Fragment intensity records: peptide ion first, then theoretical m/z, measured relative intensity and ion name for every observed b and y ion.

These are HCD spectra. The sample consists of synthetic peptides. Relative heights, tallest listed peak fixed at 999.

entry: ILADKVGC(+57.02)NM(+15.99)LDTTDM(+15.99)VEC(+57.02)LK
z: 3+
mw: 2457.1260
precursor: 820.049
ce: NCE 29
mzs: [147.11,227.18,260.20,298.21,413.24,420.23,506.23,541.33,549.27,556.75,559.77,640.40,648.34,673.83,795.37,910.40,971.50,1011.45,1023.45,1080.97,1112.50,1116.49,1118.53,1173.03,1227.52,1340.61,1346.64,1818.74]
intensities: [210,999,160,110,110,460,50,110,420,70,170,170,270,80,260,480,100,410,100,60,519,749,110,90,529,150,90,60]
ion: ["y1","b2","y2","b3","b4","y3","y8^2","b5","y4","y9^2","b10^2","b6","y5","b12^2","y6","y7","b9","y8","y17^2","y18^2","y9","y19^2","b10","y20^2","y10","y11","b12","y15"]

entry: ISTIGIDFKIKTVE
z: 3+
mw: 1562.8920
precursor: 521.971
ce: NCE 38
mzs: [148.06,201.12,247.13,295.18,302.17,348.18,432.76,472.28,476.27,490.28,546.82,575.33,589.36,631.87,682.40,717.45,725.91,864.52,975.55,979.55,1092.63,1149.65,1262.74]
intensities: [669,999,450,20,90,100,220,70,739,200,90,509,509,260,50,470,50,280,90,370,90,390,50]
ion: ["y1","b2","y2","y5^2","b3","y3","y7^2","b5","y4","y8^2","y9^2","y10^2","y5","y11^2","y12^2","y6","y13^2","y7","b9","y8","y9","y10","y11"]

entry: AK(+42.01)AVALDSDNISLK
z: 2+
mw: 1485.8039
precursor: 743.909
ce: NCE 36
mzs: [147.11,242.15,260.20,313.19,347.23,412.26,460.31,483.29,574.36,689.38,776.41,891.44,1004.53,1075.56,1174.63,1245.67]
intensities: [70,999,50,819,220,80,80,20,130,40,140,130,130,220,100,130]
ion: ["y1","b2","y2","b3","y3","b4","y4","b5","y5","y6","y7","y8","y9","y10","y11","y12"]

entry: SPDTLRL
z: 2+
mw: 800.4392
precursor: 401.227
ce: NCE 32
mzs: [132.10,185.09,288.20,300.12,357.71,401.29,502.33,617.36,714.41]
intensities: [40,180,80,30,410,240,470,999,110]
ion: ["y1","b2","y2","b3","y6^2","y3","y4","y5","y6"]

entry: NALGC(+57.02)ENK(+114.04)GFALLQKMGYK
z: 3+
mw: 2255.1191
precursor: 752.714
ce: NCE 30
mzs: [147.11,186.09,299.17,310.18,356.19,367.20,434.24,490.78,498.24,526.30,599.84,626.33,628.35,749.42,754.39,806.44,867.48,870.96,950.97,979.48,1036.03,1051.60,1055.51,1071.55,1198.67,1255.69,1276.57,1497.82]
intensities: [70,390,270,30,20,90,40,50,120,40,20,120,60,50,170,90,240,120,170,999,360,140,20,20,40,140,20,20]
ion: ["y1","b2","b3","y2","b4","y3","y7^2","y8^2","y4","y9^2","y10^2","y5","y11^2","y12^2","y6","y13^2","y7","y14^2","y15^2","y16^2","y17^2","y9","b18^2","y18^2","y10","y11","b11","y12"]

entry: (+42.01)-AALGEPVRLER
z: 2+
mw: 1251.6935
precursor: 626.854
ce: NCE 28
mzs: [175.12,185.09,298.18,304.16,355.20,385.24,417.25,449.76,478.27,484.24,534.81,570.33,769.47,836.46,949.55,955.53,1078.59]
intensities: [979,280,320,30,310,999,90,40,70,60,140,140,130,50,40,120,629]
ion: ["y1","b2","b3","y2","b4","y6^2","y3","y7^2","y8^2","b5","y9^2","y10^2","y6","b8","b9","y8","b10"]

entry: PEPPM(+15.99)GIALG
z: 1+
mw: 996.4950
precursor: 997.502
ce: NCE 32
mzs: [227.10,324.16,568.24,625.27,674.35,738.35,771.41,809.39,922.47]
intensities: [61,37,24,24,158,85,999,73,49]
ion: ["b2","b3","b5","b6","y7","b7","y8","b8","b9"]

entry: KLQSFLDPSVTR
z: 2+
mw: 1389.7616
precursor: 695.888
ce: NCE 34
mzs: [175.12,242.19,276.17,370.24,559.32,604.35,674.35,787.43,832.46,934.50,1021.53,1149.59,1262.67]
intensities: [280,70,40,40,999,30,70,70,140,90,140,100,50]
ion: ["y1","b2","y2","b3","y5","b5","y6","y7","b7","y8","y9","y10","y11"]